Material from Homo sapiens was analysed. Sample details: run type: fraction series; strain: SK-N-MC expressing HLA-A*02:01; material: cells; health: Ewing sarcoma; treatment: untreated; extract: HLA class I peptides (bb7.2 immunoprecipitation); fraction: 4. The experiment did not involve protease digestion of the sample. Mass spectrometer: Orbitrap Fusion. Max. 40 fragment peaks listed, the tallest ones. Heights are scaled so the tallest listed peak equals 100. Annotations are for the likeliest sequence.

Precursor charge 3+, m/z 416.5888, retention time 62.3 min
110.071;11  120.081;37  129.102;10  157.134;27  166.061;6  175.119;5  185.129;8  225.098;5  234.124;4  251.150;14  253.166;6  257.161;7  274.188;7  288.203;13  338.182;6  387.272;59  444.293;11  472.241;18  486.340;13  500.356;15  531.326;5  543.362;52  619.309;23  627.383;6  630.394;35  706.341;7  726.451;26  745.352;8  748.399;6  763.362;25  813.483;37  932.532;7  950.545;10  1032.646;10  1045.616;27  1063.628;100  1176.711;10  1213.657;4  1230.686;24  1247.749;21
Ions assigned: y2 +RV 274.188; y3 +I 387.272; y4 +L 500.356; y6 +PE 726.451; y7 +S 813.483; y8 +H 950.545; y9 +I 1063.628; y10 +I 1176.711; b2 +AI 185.129; b7 748.399; y2-NH3 257.161; y8-H2O 932.532; y9-H2O 1045.616; a2 157.134; parent 1247.749; int(HS) 225.098; int(IH) 251.150; int(IHS) 338.182; imm H 110.071
Call: AIIHSPELIRV
Confidence: high
Close rivals: n/a
PTMs: none
Formula: C57H98N16O15
Explained intensity: 55%
Bond coverage: 8 of 10
From protein: Importin-7 (IPO7, O95373)
Location: 98-108
Taxon: Homo sapiens
Residues whose order the peaks leave open: P6-E7, R10-V11